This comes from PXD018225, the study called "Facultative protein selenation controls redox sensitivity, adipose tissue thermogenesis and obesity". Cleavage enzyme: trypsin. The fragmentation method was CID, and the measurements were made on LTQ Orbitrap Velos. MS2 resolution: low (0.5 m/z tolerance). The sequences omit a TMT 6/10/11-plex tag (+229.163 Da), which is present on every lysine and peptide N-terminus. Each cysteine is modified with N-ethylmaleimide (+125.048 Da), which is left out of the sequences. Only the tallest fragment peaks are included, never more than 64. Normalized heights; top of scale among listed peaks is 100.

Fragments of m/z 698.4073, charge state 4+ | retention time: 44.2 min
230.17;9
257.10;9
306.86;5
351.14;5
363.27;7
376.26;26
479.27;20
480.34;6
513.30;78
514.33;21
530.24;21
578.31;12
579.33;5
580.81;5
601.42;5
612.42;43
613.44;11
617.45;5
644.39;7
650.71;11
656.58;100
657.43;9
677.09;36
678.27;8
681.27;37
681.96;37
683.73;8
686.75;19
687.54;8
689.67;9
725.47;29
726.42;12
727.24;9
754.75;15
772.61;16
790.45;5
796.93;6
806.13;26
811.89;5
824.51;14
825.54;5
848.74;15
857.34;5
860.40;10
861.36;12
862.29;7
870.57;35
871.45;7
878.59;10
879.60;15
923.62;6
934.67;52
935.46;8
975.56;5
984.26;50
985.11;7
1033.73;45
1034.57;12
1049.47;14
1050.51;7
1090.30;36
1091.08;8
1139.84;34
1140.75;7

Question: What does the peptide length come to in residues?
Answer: Residues: 21.

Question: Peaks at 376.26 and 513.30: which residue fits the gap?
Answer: The gap amounts to 137.04; the matching residue is histidine (H) at residue mass 137.06.

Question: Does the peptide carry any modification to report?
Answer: No, nothing to report.

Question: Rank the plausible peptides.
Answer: GAGDAMENGKPGPVQVVLVHK
Probability: 99%

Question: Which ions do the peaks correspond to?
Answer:
- 513.30: y2
- 934.67: b15(2+)
- 984.26: b16(2+)
- 1033.73: b17(2+)
- 612.42: y3
- 1090.30: b18(2+)
- 870.57: b14(2+)
- 1139.84: b19(2+)
- 725.47: y4
- 376.26: y1
- 530.24: b4
- 514.33: y2+i
- 772.61: b12(2+)
- 754.75: y17(3+)
- 824.51: y5
- 861.36: b7
- 726.42: y4+i
- 613.44: y3+i
- 257.10: y2(2+)
- 862.29: b7+i
- 363.27: y4(2+)
- 923.62: y6
- 306.86: y3(2+)
- 601.42: b5
- 825.54: y5+i

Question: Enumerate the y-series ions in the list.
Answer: y1, y2, y3, y4, y5, y6 and y17.

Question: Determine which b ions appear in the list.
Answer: b4, b5, b7, b12, b14, b15, b16, b17, b18 and b19.